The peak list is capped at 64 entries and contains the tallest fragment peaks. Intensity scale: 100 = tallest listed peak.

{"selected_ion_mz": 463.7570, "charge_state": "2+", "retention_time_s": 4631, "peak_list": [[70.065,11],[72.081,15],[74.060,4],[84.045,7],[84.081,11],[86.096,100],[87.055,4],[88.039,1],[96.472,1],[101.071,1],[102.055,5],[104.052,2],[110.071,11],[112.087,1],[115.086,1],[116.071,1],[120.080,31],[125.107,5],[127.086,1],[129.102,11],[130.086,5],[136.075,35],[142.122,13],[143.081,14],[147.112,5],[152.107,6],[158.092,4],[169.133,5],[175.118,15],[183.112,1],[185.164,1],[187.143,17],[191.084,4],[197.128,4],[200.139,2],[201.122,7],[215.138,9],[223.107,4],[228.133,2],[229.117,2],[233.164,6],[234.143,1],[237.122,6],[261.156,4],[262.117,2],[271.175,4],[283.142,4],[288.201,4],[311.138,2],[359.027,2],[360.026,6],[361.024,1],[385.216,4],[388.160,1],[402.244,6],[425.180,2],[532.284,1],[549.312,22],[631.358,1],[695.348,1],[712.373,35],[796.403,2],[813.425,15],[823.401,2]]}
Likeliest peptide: LTYFNLR (99%)
Theoretical neutral mass: 925.5022 Da
Error: -2.9 ppm
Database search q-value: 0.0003
Protein's organism: Mytilus edulis
Fragment assignments: T immonium (74.060), L/I immonium (86.096), N immonium (87.055), R-NH3 immonium (112.087), F immonium (120.080), Y immonium (136.075), y(1)-NH3 (158.092), y(1) (175.118), a(2) (187.143), b(2)-H2O (197.128), internal NL-CO (200.139), b(2) (215.138), internal NL (228.133), internal FN (262.117), y(2)-NH3 (271.175), internal YF-CO (283.142), y(2) (288.201), internal YF (311.138), y(3)-NH3 (385.216), y(3) (402.244), internal YFN (425.180), y(4)-NH3 (532.284), y(4) (549.312), y(5)-NH3 (695.348), y(5) (712.373), y(6)-NH3 (796.403), y(6) (813.425)

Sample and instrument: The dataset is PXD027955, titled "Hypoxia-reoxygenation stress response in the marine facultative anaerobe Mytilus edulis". Origin (species): Mytilus edulis. Sample conditions: material: digestive gland mitochondria; extract: phosphoprotein enrichment; treatment: normoxic control. Protein cleavage by trypsin. Spectra were acquired on Q Exactive.